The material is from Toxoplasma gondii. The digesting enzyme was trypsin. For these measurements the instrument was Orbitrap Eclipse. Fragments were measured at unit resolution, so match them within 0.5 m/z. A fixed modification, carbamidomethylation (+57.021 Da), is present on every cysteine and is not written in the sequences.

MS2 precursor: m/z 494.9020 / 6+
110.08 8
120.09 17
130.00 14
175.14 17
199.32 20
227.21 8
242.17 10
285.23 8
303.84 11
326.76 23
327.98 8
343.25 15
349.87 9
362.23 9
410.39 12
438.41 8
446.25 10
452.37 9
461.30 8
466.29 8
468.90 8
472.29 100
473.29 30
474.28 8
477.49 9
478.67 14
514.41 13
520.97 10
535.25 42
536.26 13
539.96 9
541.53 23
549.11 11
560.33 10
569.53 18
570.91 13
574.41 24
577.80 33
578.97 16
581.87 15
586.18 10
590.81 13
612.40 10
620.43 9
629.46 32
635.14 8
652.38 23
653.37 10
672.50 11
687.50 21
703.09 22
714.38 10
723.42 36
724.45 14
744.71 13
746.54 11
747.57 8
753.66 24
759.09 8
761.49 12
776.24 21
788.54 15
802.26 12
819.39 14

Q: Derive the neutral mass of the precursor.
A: The m/z less the proton mass (1.00728), all multiplied by 6, is 2963.368 Da.

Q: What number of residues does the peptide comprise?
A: The peptide is 26 residues long.

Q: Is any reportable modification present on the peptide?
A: No modifications to list.

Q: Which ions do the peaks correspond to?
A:
ion	m/z
b3	472.29
y5	535.25
y17^3+ or y11^2+	629.46
b3 isotope	473.29
y13^2+	753.66
imm(F)	120.09
y1	175.14
b2	343.25
y7	819.39
y9^2+	514.41
y5 isotope	536.26
y7^2+	410.39
a5	612.40
b4^2+	285.23
imm(H)	110.08

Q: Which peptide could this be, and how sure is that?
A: RWEPAPERGPDAPTFTEAHFHTGSDR (very high, 99%)

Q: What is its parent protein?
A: Uncharacterized protein (TGME49_225020, S8G5Q1), residues 866 to 891.

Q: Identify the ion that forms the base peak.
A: Peak m/z 472.29 -> b3: the first 3 residues (RWE), charge 1+.

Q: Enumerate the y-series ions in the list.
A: y1, y5, y7, y9 and y13.

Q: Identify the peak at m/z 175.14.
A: The peak at m/z 175.14 belongs to y1, i.e. the last residue (R), charge 1+.